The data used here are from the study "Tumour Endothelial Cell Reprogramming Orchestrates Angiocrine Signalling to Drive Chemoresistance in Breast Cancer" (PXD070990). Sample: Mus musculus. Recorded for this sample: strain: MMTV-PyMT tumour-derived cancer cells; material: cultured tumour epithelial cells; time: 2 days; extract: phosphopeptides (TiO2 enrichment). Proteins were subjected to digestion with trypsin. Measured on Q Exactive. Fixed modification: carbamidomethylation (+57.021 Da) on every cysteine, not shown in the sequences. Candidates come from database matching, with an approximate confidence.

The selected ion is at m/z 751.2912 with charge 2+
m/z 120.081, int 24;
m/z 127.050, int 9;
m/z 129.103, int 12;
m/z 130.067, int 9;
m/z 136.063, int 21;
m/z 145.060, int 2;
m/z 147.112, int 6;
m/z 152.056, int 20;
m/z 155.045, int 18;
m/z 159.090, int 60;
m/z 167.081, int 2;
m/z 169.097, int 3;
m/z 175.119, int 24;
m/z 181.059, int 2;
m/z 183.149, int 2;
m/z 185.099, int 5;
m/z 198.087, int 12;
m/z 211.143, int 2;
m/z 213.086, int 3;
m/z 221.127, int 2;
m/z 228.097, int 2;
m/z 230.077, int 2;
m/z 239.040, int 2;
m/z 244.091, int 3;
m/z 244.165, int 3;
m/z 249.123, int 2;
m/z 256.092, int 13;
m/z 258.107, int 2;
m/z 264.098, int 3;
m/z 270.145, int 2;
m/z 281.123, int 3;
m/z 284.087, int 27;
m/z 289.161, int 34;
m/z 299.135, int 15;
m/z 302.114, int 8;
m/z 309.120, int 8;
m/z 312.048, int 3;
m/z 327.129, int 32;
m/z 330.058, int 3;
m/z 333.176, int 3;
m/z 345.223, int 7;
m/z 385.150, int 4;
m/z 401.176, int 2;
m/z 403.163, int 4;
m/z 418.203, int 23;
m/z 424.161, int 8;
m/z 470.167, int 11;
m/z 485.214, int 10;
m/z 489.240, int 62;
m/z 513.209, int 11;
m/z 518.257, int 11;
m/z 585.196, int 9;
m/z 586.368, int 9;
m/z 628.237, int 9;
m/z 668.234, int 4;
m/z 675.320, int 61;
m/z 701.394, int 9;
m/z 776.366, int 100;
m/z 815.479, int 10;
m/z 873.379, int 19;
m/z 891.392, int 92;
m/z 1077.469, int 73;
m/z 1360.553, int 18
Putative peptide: AS(+79.97)GEWDTWAENR 99%
Calculated mass: 1500.5671 Da | Mass error: +0.5 ppm | Matched intensity: 65% | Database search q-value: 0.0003 | Source protein: SH3 domain-containing protein 19 (Sh3d19, Q91X43) | Organism: Mus musculus | Precursor neutral mass: 1500.568 Da
Peak labels: 159.090: imm. W | 175.119: y1 | 198.087: b3-98 | 239.040: b2 | 244.091: internal EN | 289.161: y2 | 302.114: internal WD | 327.129: b4-98 | 385.150: internal WDT-18 | 401.176: y3-17 | 403.163: internal WDT | 418.203: y3 | 489.240: y4 | 513.209: b5-98 | 628.237: b6-98 | 675.320: y5 | 776.366: y6 | 873.379: y7-18 | 891.392: y7 | 1077.469: y8